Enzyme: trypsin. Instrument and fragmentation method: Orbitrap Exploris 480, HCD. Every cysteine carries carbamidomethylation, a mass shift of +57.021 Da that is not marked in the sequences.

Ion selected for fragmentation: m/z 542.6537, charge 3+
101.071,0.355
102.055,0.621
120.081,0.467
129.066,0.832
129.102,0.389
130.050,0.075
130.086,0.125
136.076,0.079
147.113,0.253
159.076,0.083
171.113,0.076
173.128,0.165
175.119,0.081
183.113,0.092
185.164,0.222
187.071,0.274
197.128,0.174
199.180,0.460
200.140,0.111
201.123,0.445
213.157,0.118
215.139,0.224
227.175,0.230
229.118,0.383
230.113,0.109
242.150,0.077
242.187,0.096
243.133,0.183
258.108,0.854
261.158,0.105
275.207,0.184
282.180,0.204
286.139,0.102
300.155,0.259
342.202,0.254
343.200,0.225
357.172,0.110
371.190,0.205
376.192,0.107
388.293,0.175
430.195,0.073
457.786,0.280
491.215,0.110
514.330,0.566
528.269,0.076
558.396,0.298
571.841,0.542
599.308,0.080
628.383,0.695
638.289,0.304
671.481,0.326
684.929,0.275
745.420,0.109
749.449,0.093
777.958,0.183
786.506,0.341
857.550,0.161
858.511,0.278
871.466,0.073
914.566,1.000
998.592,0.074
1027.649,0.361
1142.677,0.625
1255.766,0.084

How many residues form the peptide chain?
16 residues in total.

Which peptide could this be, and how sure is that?
1) AGEIIDLGADLGIIKK [near certain]

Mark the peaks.
147.11 is y(1); 275.21 is y(2); 388.29 is y(3); 558.40 is y(5); 671.48 is y(6); 786.51 is y(7); 857.55 is y(8); 914.57 is y(9); 457.79 is y(9)++; 1027.65 is y(10); 514.33 is y(10)++; 1142.68 is y(11); 571.84 is y(11)++; 1255.77 is y(12); 628.38 is y(12)++; 684.93 is y(13)++; 749.45 is y(14)++; 777.96 is y(15)++; 129.07 is b(2); 258.11 is b(3); 371.19 is b(4); 599.31 is b(6); 129.10 is y(1)-H2O; 130.09 is y(1)-NH3; 101.07 is a(2); 230.11 is a(3); 343.20 is a(4); 159.08 is internal GE-CO; 171.11 is internal LG; 187.07 is internal GE; 199.18 is internal II-CO; 201.12 is internal ID-CO; 215.14 is internal EI-CO; 227.18 is internal II; 229.12 is internal ID; 242.15 is internal LGA; 242.19 is internal IK; 243.13 is internal EI; 286.14 is internal DLG; 300.16 is internal GEI; 342.20 is internal IID; 102.06 is imm(E)

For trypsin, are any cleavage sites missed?
Cleavage did not occur after K15; the total is 1.